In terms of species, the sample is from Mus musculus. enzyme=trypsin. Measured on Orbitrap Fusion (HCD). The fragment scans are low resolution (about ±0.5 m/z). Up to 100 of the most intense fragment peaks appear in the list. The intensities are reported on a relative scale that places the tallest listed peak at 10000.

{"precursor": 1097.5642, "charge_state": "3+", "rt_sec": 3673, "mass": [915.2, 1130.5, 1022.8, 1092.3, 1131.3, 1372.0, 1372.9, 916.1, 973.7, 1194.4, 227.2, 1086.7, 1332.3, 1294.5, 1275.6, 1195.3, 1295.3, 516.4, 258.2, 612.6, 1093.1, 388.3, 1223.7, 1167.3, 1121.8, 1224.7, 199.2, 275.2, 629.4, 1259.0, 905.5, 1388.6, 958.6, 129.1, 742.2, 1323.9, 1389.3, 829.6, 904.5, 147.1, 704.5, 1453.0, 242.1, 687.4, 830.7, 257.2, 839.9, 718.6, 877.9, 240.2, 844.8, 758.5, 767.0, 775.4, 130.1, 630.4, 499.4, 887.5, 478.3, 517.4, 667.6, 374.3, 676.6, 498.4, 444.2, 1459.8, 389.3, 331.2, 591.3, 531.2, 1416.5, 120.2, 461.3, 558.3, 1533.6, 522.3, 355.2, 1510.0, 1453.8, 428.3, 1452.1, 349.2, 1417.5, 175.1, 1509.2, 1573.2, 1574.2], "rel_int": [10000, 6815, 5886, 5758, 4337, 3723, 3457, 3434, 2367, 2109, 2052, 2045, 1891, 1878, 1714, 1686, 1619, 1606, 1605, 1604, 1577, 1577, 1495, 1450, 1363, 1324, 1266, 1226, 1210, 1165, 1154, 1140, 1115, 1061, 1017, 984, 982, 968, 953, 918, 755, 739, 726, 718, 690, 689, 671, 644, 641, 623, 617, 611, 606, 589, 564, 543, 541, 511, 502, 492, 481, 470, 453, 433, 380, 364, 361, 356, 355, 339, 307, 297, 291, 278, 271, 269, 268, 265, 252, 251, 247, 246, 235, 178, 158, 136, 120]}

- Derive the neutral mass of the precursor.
  Mass (neutral) 3289.671 Da, computed as (m/z − 1.00728) × 3.

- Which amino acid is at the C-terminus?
  Lysine, symbol K.

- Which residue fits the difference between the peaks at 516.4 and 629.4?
  Gap: 113.0 | Match: leucine or isoleucine (L/I) | Residue mass: 113.1

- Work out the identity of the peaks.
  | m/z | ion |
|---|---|
| 120.2 | F immonium |
| 129.1 | y1-H2O |
| 147.1 | y1 |
| 199.2 | a2 |
| 227.2 | b2 |
| 257.2 | y2-H2O |
| 258.2 | y2-NH3 |
| 275.2 | y2 |
| 374.3 | b3 |
| 388.3 | y3 |
| 389.3 | y3 13C |
| 461.3 | b4 |
| 498.4 | y4-H2O |
| 499.4 | y4-NH3 |
| 516.4 | y4 |
| 517.4 | y4 13C |
| 558.3 | b5-NH3 |
| 612.6 | y10++ |
| 629.4 | y5 |
| 630.4 | y5 13C |
| 676.6 | y11++ |
| 687.4 | b6-NH3 |
| 704.5 | b6 |
| 742.2 | y12++ |
| 767.0 | b14++ |
| 775.4 | b7 |
| 829.6 | y7 |
| 887.5 | b8-NH3 |
| 904.5 | b8 |
| 958.6 | y8 |
| 1086.7 | y9 |
| 1130.5 | y19++ |
| 1167.3 | b20++ |
| 1194.4 | y20++ |
| 1223.7 | y10 |
| 1224.7 | y10 13C |
| 1259.0 | y21++ |
| 1275.6 | b22++ |
| 1294.5 | y22++ |
| 1388.6 | b24++ |

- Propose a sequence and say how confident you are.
  LLFSNEAEKPTTNSYLMQHQESIIQLQK, 0.99

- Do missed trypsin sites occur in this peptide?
  None.

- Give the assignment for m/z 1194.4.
  At m/z 1194.4 the ion is y20++, which denotes the last 20 residues (KPTTNSYLMQHQESIIQLQK), charge 2+.